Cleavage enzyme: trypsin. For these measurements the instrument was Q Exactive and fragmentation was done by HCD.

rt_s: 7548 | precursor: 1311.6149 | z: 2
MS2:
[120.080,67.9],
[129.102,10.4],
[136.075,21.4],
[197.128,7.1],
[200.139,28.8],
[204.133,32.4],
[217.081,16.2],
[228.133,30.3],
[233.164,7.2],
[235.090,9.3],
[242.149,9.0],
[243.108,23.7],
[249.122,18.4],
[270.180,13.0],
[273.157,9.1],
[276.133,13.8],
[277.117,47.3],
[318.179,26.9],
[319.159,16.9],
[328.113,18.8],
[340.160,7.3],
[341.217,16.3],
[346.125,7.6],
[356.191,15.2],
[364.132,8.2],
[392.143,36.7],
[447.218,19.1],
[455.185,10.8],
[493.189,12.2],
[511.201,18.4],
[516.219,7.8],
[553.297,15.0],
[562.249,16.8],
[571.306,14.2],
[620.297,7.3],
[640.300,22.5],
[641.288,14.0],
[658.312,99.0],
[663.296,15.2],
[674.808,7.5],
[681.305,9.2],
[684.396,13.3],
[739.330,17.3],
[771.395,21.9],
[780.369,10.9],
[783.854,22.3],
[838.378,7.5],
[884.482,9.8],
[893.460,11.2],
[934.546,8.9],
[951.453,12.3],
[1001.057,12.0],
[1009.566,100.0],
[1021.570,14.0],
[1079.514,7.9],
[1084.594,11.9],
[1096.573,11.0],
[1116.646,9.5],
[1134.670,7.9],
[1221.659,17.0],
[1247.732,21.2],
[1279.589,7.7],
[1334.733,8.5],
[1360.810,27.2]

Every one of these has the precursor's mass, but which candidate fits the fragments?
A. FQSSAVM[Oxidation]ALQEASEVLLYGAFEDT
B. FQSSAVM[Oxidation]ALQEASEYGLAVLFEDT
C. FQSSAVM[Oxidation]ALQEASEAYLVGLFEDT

C = FQSSAVM[Oxidation]ALQEASEAYLVGLFEDT. Count of matched b and y ions: 9 for A, 9 for B and 12 for C.

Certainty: 99%
Peak labels: {"120.08": "imm. F", "136.08": "imm. Y", "217.08": "y2-H2O", "235.09": "y2", "270.18": "int(LVG)", "276.13": "b2", "318.18": "int(GLF)", "346.13": "y3-H2O", "364.13": "y3", "392.14": "int(FED)", "447.22": "int(GLFE)", "493.19": "y4-H2O", "511.20": "y4", "620.30": "b6", "663.30": "y6-H2O", "681.31": "y6", "780.37": "y7", "838.38": "b8", "893.46": "y8", "951.45": "b9", "1079.51": "b10", "1279.59": "b12"}